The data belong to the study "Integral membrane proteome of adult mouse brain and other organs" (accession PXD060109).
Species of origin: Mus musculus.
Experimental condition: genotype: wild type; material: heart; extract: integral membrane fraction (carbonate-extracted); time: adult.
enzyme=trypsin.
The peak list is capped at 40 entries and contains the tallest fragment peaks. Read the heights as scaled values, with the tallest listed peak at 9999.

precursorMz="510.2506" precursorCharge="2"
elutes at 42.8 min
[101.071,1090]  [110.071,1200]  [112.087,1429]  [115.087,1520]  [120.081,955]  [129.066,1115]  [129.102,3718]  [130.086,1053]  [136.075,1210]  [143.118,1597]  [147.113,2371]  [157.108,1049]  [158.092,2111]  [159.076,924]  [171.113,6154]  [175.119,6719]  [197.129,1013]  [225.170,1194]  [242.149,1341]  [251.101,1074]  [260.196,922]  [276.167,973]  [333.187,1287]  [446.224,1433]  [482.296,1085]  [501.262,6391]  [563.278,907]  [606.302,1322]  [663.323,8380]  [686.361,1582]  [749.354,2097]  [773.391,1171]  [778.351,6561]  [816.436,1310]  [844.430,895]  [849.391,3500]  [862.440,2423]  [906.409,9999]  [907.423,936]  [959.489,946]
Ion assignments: 101.071: internal GA-CO, 112.087: immonium R-NH3, 129.066: internal GA, 143.118: a2, 157.108: y1-H2O, 158.092: y1-NH3, 171.113: b2, 175.119: y1, 242.149: b3, 276.167: y2, 606.302: y5, 663.323: y6, 778.351: y7, 849.391: y8, 906.409: y9
Best match: LGADGGC[Carbamidomethyl]ITR (firm)
Molecular formula: C40H70N14O15S; Precursor error: +0.1 ppm; Explained intensity: 57%; Bonds covered: 7 of 9; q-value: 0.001; Source protein: NADH-ubiquinone oxidoreductase 75 kDa subunit, mitochondrial (Ndufs1, Q91VD9); Location: 548-557; Protein's organism: Mus musculus; Neutral mass: 1018.487 Da; Specificity: one end was not made by the enzyme; Stretches of unproven order: G6-I8